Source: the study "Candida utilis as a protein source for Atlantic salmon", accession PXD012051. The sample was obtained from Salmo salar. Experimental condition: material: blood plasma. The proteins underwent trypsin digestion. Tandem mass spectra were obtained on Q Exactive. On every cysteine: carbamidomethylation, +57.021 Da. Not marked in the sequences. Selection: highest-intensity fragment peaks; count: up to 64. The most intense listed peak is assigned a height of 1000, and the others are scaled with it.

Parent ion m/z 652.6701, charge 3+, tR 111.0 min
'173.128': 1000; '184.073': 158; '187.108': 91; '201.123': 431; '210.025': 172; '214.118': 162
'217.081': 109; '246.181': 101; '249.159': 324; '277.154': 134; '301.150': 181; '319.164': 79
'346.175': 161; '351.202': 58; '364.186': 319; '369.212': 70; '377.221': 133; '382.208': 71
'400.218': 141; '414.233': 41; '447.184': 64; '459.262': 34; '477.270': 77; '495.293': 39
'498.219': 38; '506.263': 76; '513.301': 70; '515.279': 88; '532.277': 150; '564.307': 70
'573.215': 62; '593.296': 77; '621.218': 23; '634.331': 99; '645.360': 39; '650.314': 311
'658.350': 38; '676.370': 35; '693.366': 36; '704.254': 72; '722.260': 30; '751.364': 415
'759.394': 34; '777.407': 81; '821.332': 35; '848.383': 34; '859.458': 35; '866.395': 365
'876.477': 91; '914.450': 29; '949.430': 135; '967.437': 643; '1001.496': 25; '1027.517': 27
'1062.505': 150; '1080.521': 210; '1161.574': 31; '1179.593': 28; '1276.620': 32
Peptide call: SLYISVNVLTDTGSEMVK
Match probability: 99%
Mods: none; Calculated mass: 1954.9921 Da; Explained intensity: 80%; Backbone bonds with an ion: 14 of 17; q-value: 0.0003; Observed mass: 1954.988 Da
Peak assignments: 246.181 (y2) | 377.221 (y3) | 506.263 (y4) | 593.296 (y5) | 650.314 (y6) | 751.364 (y7) | 866.395 (y8) | 967.437 (y9) | 1080.521 (y10) | 1179.593 (y11) | 201.123 (b2) | 364.186 (b3) | 477.270 (b4) | 564.307 (b5) | 777.407 (b7) | 876.477 (b8) | 848.383 (y8-H2O) | 949.430 (y9-H2O) | 1062.505 (y10-H2O) | 1161.574 (y11-H2O) | 346.175 (b3-H2O) | 459.262 (b4-H2O) | 645.360 (b6-H2O) | 759.394 (b7-H2O) | 859.458 (b8-NH3) | 173.128 (a2) | 187.108 (int. SV) | 214.118 (int. VN) | 217.081 (int. TD) | 249.159 (int. LY-CO) | 277.154 (int. LY) | 301.150 (int. SVN) | 400.218 (int. SVNV) | 414.233 (int. ISVN)